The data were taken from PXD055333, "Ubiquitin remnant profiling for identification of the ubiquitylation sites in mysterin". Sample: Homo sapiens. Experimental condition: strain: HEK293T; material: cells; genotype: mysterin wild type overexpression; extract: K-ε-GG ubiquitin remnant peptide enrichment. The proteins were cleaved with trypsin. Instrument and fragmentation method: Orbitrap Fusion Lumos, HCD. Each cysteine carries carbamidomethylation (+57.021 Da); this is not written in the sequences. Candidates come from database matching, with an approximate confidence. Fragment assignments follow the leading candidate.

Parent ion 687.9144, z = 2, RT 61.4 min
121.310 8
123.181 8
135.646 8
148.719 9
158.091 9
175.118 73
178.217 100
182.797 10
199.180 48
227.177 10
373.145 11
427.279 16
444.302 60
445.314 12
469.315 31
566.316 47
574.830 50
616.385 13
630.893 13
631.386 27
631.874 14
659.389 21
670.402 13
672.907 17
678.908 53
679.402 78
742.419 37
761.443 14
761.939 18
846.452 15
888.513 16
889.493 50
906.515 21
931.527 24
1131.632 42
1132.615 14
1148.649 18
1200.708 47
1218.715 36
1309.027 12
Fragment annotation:
ion	m/z
precursor-NH3²⁺	679.40
y1	175.12
y3	444.30
precursor-H2O²⁺	678.91
y8²⁺	574.83
y7-NH3	889.49
a2	199.18
b9	1200.71
y8-NH3²⁺	566.32
y8-NH3	1131.63
y6-NH3	742.42
b3	469.32
b7	931.53
y7	906.52
y8	1148.65
y3-NH3	427.28
y7-H2O	888.51
b4	616.39
b2	227.18
y1-NH3	158.09
Sequences that fit:
1. LIK[GG]FLSDLRR: 0.99
Elemental formula: C62H107N19O16
Mass error: -0.1 ppm
Matched intensity: 66%
Backbone bonds with an ion: 5 of 9
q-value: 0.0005
Species: Homo sapiens
Order taken from the database: L5-D7, L8-R9